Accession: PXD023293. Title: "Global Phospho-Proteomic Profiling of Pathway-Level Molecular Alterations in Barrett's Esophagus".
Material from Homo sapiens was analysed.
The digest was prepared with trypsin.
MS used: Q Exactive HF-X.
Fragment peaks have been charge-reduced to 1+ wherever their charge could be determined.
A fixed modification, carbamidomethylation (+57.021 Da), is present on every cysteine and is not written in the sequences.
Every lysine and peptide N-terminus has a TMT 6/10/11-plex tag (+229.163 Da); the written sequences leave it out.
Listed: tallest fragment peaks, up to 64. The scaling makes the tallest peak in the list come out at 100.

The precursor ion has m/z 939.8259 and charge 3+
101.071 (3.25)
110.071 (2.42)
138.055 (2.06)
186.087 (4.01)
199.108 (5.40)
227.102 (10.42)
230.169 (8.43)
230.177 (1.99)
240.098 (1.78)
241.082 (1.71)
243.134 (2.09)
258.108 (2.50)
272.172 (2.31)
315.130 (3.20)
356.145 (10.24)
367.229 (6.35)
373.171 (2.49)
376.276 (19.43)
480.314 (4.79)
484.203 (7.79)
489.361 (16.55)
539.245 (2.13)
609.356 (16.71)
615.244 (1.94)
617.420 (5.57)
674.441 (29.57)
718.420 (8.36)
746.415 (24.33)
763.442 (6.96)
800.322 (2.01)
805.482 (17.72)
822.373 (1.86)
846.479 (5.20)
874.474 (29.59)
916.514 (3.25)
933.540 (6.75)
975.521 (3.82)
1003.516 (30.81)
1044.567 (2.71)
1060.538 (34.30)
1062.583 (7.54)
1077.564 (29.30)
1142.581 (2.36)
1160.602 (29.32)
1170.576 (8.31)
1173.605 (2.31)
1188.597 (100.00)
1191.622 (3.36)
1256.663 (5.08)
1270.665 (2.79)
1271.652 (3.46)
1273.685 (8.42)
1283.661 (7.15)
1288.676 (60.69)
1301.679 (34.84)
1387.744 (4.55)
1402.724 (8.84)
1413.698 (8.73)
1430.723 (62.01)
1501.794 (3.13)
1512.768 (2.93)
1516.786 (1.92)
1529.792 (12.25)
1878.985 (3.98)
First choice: HLEHQEGQLEVPEEQMGQLK (99%)
Elemental formula: C116[13C]8H199N31[15N]2O39S; Calculated mass: 2816.4533 Da; Intensity explained: 92%; Bond coverage: 19 of 19; Measured neutral mass: 2816.456 Da; Order not fixed by the main ion series: none
Peak annotations:
101.07 → immonium Q
110.07 → immonium H
186.09 → internal-GQ
199.11 → internal-PE-CO
227.10 → internal-PE
230.17 → intact tag
240.10 → internal-QE-H2O
243.13 → internal-LE
258.11 → internal-QE
315.13 → internal-QEG
356.15 → internal-PEE
367.23 → b1
376.28 → y1
480.31 → b2
484.20 → internal-PEEQ
489.36 → y2
609.36 → b3
615.24 → internal-PEEQM
617.42 → y3
674.44 → y4
718.42 → a4
746.42 → b4
805.48 → y5
846.48 → a5
874.47 → b5
916.51 → y6-NH3
933.54 → y6
975.52 → a6
1003.52 → b6
1044.57 → y7-H2O
1060.54 → b7
1062.58 → y7
1160.60 → a8
1170.58 → b8-H2O
1173.61 → y8-H2O
1188.60 → b8
1191.62 → y8
1270.67 → y9-H2O
1271.65 → y9-NH3
1273.69 → a9
1283.66 → b9-H2O
1288.68 → y9
1301.68 → b9
1387.74 → y10
1402.72 → a10
1413.70 → b10-NH3
1430.72 → b10
1501.79 → a11
1512.77 → b11-NH3
1516.79 → y11
1529.79 → b11